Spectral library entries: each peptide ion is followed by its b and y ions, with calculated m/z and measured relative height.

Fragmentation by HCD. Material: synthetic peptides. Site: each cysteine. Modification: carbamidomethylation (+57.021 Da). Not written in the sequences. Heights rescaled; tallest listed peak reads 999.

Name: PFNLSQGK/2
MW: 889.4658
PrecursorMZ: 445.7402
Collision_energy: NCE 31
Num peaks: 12
147.113 418 y1
204.134 167 y2
245.128 402 b2
332.193 222 y3
359.171 409 b3
397.214 62 y7++
419.225 329 y4
472.255 32 b4
532.309 180 y5
559.287 40 b5
646.352 711 y6
793.420 999 y7

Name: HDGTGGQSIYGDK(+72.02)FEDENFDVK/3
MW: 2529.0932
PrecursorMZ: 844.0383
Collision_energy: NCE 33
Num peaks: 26
147.113 549 y1
246.181 528 y2
253.093 199 b2
263.106 77 b6++
361.208 314 y3
370.652 170 b8++
411.162 125 b4
468.184 123 b5
508.277 326 y4
525.205 264 b6
622.320 335 y5
653.264 664 b7
740.296 765 b8
751.362 277 y6
853.380 876 b9
866.389 687 y7
995.432 999 y8
1016.443 525 b10
1073.465 164 b11
1142.500 960 y9
1188.492 488 b12
1342.616 188 y10
1388.608 343 b13
1457.643 117 y11
1514.665 382 y12
1677.728 312 y13

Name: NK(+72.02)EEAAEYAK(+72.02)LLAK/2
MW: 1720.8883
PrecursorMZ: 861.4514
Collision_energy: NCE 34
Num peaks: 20
147.113 147 y1
218.150 165 y2
315.166 999 b2
331.234 176 y3
444.209 339 b3
444.318 245 y4
504.292 16 y8++
573.251 97 b4
644.289 57 b5
644.434 157 y5
715.326 25 b6
715.471 149 y6
804.430 20 y13++
844.368 22 b7
878.535 186 y7
1007.577 206 y8
1078.614 294 y9
1149.651 208 y10
1278.694 239 y11
1407.737 274 y12